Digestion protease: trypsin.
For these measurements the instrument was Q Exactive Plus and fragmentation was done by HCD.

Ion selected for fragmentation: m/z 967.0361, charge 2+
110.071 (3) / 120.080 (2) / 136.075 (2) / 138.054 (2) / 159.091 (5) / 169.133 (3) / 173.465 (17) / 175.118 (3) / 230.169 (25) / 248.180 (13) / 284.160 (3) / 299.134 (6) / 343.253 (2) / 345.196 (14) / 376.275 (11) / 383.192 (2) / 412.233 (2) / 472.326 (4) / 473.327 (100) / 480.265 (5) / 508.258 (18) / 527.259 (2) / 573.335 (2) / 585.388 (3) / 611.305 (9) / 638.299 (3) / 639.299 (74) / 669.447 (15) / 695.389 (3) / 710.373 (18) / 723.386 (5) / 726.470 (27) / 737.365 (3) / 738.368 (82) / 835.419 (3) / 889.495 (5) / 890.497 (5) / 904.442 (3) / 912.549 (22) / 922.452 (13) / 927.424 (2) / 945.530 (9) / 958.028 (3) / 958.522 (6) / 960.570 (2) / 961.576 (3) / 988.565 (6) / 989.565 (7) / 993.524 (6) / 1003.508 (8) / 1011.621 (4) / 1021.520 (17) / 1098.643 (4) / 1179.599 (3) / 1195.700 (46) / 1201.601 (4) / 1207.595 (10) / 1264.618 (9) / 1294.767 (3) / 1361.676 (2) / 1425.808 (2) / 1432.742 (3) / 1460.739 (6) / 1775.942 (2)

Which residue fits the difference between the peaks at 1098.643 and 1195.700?
The gap is 97.057, which matches proline (P), residue mass 97.053.

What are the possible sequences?
(+229.16)-DYMVPSVWGPVPK(+229.16)
Match confidence: very high, 99%

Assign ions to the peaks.
* 136.075 = imm Y
* 159.091 = imm W
* 230.169 = tag ion
* 284.160 = int. VPS
* 345.196 = b1+
* 376.275 = y1+
* 473.327 = y2+
* 480.265 = a2+
* 508.258 = b2+
* 527.259 = int. PSVWG
* 611.305 = a3+
* 639.299 = b3+
* 669.447 = y4+
* 710.373 = a4+
* 726.470 = y5+
* 738.368 = b4+
* 835.419 = b5+
* 904.442 = b6-H2O+
* 912.549 = y6+
* 922.452 = b6+
* 958.028 = parent-H2O++
* 958.522 = parent-NH3++
* 993.524 = a7+
* 1003.508 = b7-H2O+
* 1011.621 = y7+
* 1021.520 = b7+
* 1098.643 = y8+
* 1179.599 = a8+
* 1195.700 = y9+
* 1207.595 = b8+
* 1264.618 = b9+
* 1294.767 = y10+
* 1361.676 = b10+
* 1425.808 = y11+
* 1432.742 = a11+
* 1460.739 = b11+

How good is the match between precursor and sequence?
The theoretical value, m/z 967.0365, yields a relative error of -0.4 ppm.

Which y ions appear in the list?
y1, y2, y4, y5, y6, y7, y8, y9, y10 and y11.